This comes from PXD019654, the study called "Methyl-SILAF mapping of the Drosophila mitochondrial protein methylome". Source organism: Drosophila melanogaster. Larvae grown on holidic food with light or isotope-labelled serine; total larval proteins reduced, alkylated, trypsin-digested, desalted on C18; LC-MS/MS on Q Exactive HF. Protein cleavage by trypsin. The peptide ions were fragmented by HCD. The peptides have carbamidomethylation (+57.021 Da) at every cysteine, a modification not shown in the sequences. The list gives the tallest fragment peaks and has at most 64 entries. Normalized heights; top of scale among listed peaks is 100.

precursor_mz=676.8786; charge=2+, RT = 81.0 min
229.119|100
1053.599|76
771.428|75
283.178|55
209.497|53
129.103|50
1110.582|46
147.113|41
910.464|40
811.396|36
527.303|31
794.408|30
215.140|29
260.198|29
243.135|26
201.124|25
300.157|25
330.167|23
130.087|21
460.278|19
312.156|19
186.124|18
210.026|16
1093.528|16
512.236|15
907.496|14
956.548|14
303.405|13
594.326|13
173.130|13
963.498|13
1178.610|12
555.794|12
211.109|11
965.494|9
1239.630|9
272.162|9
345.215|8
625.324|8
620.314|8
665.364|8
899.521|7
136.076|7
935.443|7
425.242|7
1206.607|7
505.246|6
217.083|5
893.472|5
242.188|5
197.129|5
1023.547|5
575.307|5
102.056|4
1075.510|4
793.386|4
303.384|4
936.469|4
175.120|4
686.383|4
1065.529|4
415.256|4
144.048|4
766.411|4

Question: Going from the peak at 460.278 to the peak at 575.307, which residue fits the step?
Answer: Gap of 115.029 observed, consistent with residue mass 115.027 for aspartate (D).

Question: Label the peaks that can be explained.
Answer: {"147.113": "y1", "260.198": "y2", "460.278": "y4", "575.307": "y5", "771.428": "y7", "899.521": "y8", "956.548": "y9", "1053.599": "y10", "527.303": "y10++", "229.119": "b2", "300.157": "b3", "893.472": "b9", "129.103": "y1-H2O", "130.087": "y1-NH3", "242.188": "y2-H2O", "211.109": "b2-H2O", "201.124": "a2", "272.162": "a3", "186.124": "int GK", "197.129": "int PV", "215.140": "int EI-CO", "243.135": "int EI", "283.178": "int PGK", "312.156": "int PVD", "512.236": "int PVDAE", "594.326": "int PGKPVD", "625.324": "int PVDAEI", "102.056": "imm E"}

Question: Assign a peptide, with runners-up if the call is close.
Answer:
#1 DLAPGKPVDAEIK | confident, 99%

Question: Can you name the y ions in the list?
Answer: y1, y2, y4, y5, y7, y8, y9 and y10.

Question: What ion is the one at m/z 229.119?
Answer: You are looking at b2 at m/z 229.119, which corresponds to the first 2 residues (DL), charge 1+.